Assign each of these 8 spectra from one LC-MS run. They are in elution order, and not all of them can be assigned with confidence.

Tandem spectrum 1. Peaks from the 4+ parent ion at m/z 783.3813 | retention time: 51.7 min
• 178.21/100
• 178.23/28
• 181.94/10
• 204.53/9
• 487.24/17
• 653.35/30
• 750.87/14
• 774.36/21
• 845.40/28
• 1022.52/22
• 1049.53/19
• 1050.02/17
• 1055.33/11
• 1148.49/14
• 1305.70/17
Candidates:
1. ESKEEETSIDVAGKPNEVTK[GG]AAESPDQK [low, 40%]
2. ESKEEETSIDVAGK[GG]PNEVTKAAESPDQK [very low, 15%]
Peak labels under the best match:
• 178.21/100 ?
• 178.23/28 ?
• 181.94/10 ?
• 204.53/9 ?
• 487.24/17 y4+
• 653.35/30 ?
• 750.87/14 ?
• 774.36/21 y7+
• 845.40/28 y8+
• 1022.52/22 ?
• 1049.53/19 y19++
• 1050.02/17 ?
• 1055.33/11 ?
• 1148.49/14 b10+
• 1305.70/17 ?

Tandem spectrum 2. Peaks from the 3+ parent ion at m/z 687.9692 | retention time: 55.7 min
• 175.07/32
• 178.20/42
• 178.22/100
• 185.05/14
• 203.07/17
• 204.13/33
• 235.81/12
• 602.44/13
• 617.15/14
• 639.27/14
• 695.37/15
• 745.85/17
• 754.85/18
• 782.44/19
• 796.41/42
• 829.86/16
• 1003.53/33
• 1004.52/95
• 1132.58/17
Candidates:
1. DSDSMETEEK[GG]TSSAFVGK [low, 60%]
Peak labels:
• 175.07/32 a2+
• 178.20/42 ?
• 178.22/100 ?
• 185.05/14 b2-H2O+
• 203.07/17 b2+
• 204.13/33 y2+
• 235.81/12 ?
• 602.44/13 ?
• 617.15/14 ?
• 639.27/14 ?
• 695.37/15 y7+
• 745.85/17 ?
• 754.85/18 y13-H2O++
• 782.44/19 ?
• 796.41/42 y8+
• 829.86/16 ?
• 1003.53/33 ?
• 1004.52/95 ?
• 1132.58/17 ?

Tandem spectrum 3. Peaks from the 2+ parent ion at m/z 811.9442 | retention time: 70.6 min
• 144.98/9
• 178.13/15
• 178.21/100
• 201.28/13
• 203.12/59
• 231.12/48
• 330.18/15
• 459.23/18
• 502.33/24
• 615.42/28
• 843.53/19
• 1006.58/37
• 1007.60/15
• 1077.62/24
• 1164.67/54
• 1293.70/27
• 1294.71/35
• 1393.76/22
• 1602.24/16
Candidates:
1. MVVESAYEVIK[GG]LK [high, 95%]
Error: -0.7 ppm | Matched intensity: 67% | Stretches of unproven order: M1-V2, E8-V9, K11-K13
Peak labels:
• 144.98/9 ?
• 178.13/15 ?
• 178.21/100 ?
• 201.28/13 ?
• 203.12/59 a2+
• 231.12/48 b2+
• 330.18/15 b3+
• 459.23/18 b4+
• 502.33/24 y3+
• 615.42/28 y4+
• 843.53/19 y6+
• 1006.58/37 y7+
• 1007.60/15 ?
• 1077.62/24 y8+
• 1164.67/54 y9+
• 1293.70/27 y10+
• 1294.71/35 y10+ M+1
• 1393.76/22 ?
• 1602.24/16 ?

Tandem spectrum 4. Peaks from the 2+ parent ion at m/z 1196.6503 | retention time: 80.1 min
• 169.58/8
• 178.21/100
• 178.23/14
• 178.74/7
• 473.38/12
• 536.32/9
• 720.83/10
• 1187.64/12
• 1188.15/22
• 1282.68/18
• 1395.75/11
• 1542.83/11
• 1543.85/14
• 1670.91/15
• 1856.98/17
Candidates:
1. HTIALWQFLSAHK[GG]SEQLLR [high, 90%]
Error: +2.0 ppm | Matched intensity: 46% | Stretches of unproven order: H1-L5, S10-R19
Peak labels:
• 169.58/8 ?
• 178.21/100 ?
• 178.23/14 ?
• 178.74/7 ?
• 473.38/12 ?
• 536.32/9 b5+
• 720.83/10 ?
• 1187.64/12 prec-H2O++
• 1188.15/22 prec-NH3++
• 1282.68/18 y10+
• 1395.75/11 y11+
• 1542.83/11 y12+
• 1543.85/14 y12+ M+1
• 1670.91/15 y13+
• 1856.98/17 y14+

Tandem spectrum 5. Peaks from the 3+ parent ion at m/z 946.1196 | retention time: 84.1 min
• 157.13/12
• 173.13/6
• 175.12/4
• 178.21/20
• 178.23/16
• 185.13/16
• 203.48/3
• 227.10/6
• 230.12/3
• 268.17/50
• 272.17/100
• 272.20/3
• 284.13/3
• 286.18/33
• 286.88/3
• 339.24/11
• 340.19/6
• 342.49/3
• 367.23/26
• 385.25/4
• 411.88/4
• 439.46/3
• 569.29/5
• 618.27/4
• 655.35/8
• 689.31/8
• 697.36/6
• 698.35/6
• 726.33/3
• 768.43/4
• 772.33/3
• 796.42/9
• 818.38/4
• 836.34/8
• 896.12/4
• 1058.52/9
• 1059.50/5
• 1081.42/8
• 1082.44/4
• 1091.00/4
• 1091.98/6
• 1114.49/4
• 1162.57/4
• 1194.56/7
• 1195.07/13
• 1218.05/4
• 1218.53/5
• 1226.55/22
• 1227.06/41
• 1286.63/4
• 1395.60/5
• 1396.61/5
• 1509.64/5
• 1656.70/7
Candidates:
1. ALTVPELTQQVFDAK[GG]NMM[Oxidation]AAC[Carbamidomethyl]DPR [high, 90%]
Error: +0.6 ppm | Matched intensity: 68% | Stretches of unproven order: A1-L2, P5-V11, D13-K15, N16-M17, A20-D22
Peak labels:
• 157.13/12 a2+
• 173.13/6 ?
• 175.12/4 y1+
• 178.21/20 ?
• 178.23/16 ?
• 185.13/16 b2+
• 203.48/3 ?
• 227.10/6 int(PE)
• 230.12/3 ?
• 268.17/50 b3-H2O+
• 272.17/100 y2+
• 272.20/3 ?
• 284.13/3 ?
• 286.18/33 b3+
• 286.88/3 ?
• 339.24/11 ?
• 340.19/6 int(PEL)
• 342.49/3 ?
• 367.23/26 b4-H2O+
• 385.25/4 b4+
• 411.88/4 ?
• 439.46/3 ?
• 569.29/5 int(PELTQ)
• 618.27/4 y5+
• 655.35/8 ?
• 689.31/8 y6+
• 697.36/6 ?
• 698.35/6 ?
• 726.33/3 ?
• 768.43/4 ?
• 772.33/3 ?
• 796.42/9 ?
• 818.38/4 ?
• 836.34/8 y7+
• 896.12/4 ?
• 1058.52/9 ?
• 1059.50/5 ?
• 1081.42/8 y9+
• 1082.44/4 ?
• 1091.00/4 ?
• 1091.98/6 ?
• 1114.49/4 ?
• 1162.57/4 ?
• 1194.56/7 y20-CH4SO++
• 1195.07/13 y20-CH4SO++ M+1
• 1218.05/4 y20-NH3++
• 1218.53/5 ?
• 1226.55/22 y20++
• 1227.06/41 y20++ M+1
• 1286.63/4 ?
• 1395.60/5 ?
• 1396.61/5 ?
• 1509.64/5 y12+
• 1656.70/7 y13+

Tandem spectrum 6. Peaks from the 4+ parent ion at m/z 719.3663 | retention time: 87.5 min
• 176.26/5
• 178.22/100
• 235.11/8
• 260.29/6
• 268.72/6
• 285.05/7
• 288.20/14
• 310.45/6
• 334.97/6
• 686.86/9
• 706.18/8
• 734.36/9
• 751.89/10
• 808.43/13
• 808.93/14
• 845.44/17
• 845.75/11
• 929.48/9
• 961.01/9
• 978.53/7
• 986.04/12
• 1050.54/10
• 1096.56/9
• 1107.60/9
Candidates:
1. C[Carbamidomethyl]NTNTAIELK[GG]LVRFPEDLENDIR [high, 90%]
Error: +0.7 ppm | Matched intensity: 20% | Stretches of unproven order: C1-E8, L9-K10, V12-D21, I22-R23
Peak labels:
• 176.26/5 ?
• 178.22/100 ?
• 235.11/8 ?
• 260.29/6 ?
• 268.72/6 ?
• 285.05/7 ?
• 288.20/14 y2+
• 310.45/6 ?
• 334.97/6 ?
• 686.86/9 ?
• 706.18/8 ?
• 734.36/9 ?
• 751.89/10 y12++
• 808.43/13 y13++
• 808.93/14 y13++ M+1
• 845.44/17 ?
• 845.75/11 ?
• 929.48/9 ?
• 961.01/9 ?
• 978.53/7 ?
• 986.04/12 y15++
• 1050.54/10 ?
• 1096.56/9 ?
• 1107.60/9 ?

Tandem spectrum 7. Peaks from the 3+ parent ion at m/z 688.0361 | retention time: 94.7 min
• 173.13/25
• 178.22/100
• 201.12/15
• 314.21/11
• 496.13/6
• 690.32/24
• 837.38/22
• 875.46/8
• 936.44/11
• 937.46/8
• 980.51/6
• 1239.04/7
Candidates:
1. SLLIQELSK[GG]VFPEDMAK [high, 90%]
Error: +2.3 ppm | Matched intensity: 44% | Stretches of unproven order: S1-L2, I4-K9, P12-K17
Peak labels:
• 173.13/25 a2+
• 178.22/100 ?
• 201.12/15 b2+
• 314.21/11 b3+
• 496.13/6 ?
• 690.32/24 y6+
• 837.38/22 y7+
• 875.46/8 ?
• 936.44/11 y8+
• 937.46/8 ?
• 980.51/6 ?
• 1239.04/7 ?

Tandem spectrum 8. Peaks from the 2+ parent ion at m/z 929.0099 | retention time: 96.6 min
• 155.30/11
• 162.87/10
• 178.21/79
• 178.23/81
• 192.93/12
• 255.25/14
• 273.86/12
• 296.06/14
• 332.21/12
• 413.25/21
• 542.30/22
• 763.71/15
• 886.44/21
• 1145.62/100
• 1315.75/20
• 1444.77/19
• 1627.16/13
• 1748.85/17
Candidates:
1. GLK[GG]EGIPALDNFLDKL [low, 60%]
Peak labels:
• 155.30/11 ?
• 162.87/10 ?
• 178.21/79 ?
• 178.23/81 ?
• 192.93/12 ?
• 255.25/14 ?
• 273.86/12 ?
• 296.06/14 ?
• 332.21/12 ?
• 413.25/21 b3+
• 542.30/22 b4+
• 763.71/15 ?
• 886.44/21 ?
• 1145.62/100 y10+
• 1315.75/20 ?
• 1444.77/19 y13+
• 1627.16/13 ?
• 1748.85/17 ?

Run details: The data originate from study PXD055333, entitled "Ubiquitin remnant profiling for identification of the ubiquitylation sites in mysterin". The sample analysed here came from Homo sapiens. Recorded for this sample: strain: HEK293T; material: cells; genotype: mysterin RZ finger mutant (H4509A) overexpression; extract: K-ε-GG ubiquitin remnant peptide enrichment. Proteolysis: trypsin. Setup: Orbitrap Fusion Lumos, HCD.